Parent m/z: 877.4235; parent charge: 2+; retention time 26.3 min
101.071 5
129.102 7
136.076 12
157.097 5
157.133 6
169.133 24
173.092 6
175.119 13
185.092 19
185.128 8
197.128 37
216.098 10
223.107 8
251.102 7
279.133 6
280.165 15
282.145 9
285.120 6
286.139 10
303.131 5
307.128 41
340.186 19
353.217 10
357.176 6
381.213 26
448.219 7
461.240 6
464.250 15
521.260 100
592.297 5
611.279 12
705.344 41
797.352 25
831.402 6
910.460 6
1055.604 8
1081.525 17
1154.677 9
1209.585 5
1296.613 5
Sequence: LATGDSQGNLSVYSADR
Est. probability: 99%
Modified residues: none | Formula: C72H116N22O29 | Calculated monoisotopic mass: 1752.8279 Da | Precursor error: +2.6 ppm | Explained intensity: 16% | Precursor neutral mass: 1752.832 Da | Order not shown by the fragments: L1-A2, T3-D5, G8-N9, L10-V12, S14-D16
Marked peaks:
* 101.07 = imm(Q)
* 136.08 = imm(Y)
* 157.13 = a2
* 175.12 = y1
* 185.13 = b2
* 448.22 = y4
* 611.28 = y5
* 910.46 = y8
* 1081.53 = y10
* 1209.59 = y11
* 1296.61 = y12

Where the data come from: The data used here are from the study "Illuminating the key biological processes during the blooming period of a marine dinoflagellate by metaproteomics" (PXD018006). Derived from Prorocentrum donghaiense. The sample: material: cells (field phytoplankton); setting: coastal sea, dinoflagellate bloom area; extract: tryptic peptides, high-pH reversed-phase fraction. The sample was digested using trypsin. MS2 spectra: HCD, acquired on Q Exactive HF.